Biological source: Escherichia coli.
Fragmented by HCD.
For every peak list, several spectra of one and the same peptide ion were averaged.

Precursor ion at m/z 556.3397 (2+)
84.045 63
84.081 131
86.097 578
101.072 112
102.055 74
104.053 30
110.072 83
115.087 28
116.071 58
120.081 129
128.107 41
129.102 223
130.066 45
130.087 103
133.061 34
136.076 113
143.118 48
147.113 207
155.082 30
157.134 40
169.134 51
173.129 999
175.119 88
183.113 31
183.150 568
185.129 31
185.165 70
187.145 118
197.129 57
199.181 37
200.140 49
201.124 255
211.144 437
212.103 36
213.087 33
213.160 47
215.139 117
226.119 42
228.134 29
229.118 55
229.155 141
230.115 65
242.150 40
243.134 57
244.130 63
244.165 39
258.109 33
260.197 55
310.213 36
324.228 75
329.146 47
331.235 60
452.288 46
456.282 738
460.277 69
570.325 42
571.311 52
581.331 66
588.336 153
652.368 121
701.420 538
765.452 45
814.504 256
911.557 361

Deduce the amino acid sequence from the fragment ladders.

The precursor, m/z 556.3397 with charge state 2+, has neutral mass 1110.665 Da.

Reading the y ions from the C-terminus, with water plus a proton (19.018) as the start:
y1 147.113: +128.095 = K
y2 260.197: +113.084 = L/I
y3 331.235: +71.038 = A
y4 460.277: +129.042 = E
y5 588.336: +128.059 = Q
y6 701.420: +113.084 = L/I
y7 814.504: +113.084 = L/I
y8 911.557: +97.053 = P
The whole peptide (MH+) lies 200.12 above the last y ion, matching a gap that could be L/I + S, or T + V

Putting the steps together: [gap 200.12]PLLQEALK. This is not a full sequence. Each L may be isoleucine.

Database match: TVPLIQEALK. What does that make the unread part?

200.12 = TV (calculated 200.116)
Total: 1110.665 Da calculated, 1110.665 Da from the precursor.

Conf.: secure, 99%
Identified fragments:
y1 +K 147.113
y2 +L 260.197
y3 +A 331.235
y4 +E 460.277
y5 +Q 588.336
y6 +I 701.420
y7 +L 814.504
y8 +P 911.557
y8^2 456.282
b2 +TV 201.124
y1-18 129.102
y1-17 130.087
y5-18 570.325
y5-17 571.311
b2-18 183.113
a2 173.129
int(AL-28) 157.134
int(VP-28) 169.134
int(PL-28) 183.150
int(AL) 185.129
int(VP) 197.129
int(PL) 211.144
int(QE-28) 230.115
int(IQ) 242.150
int(QE) 258.109
int(VPL) 310.213
int(PLI) 324.228
int(QEA) 329.146
int(PLIQ) 452.288
int(PLIQE) 581.331
int(PLIQEA) 652.368
imm E-18 84.045
imm K-17 84.081
imm L/I 86.097
imm Q 101.072
imm E 102.055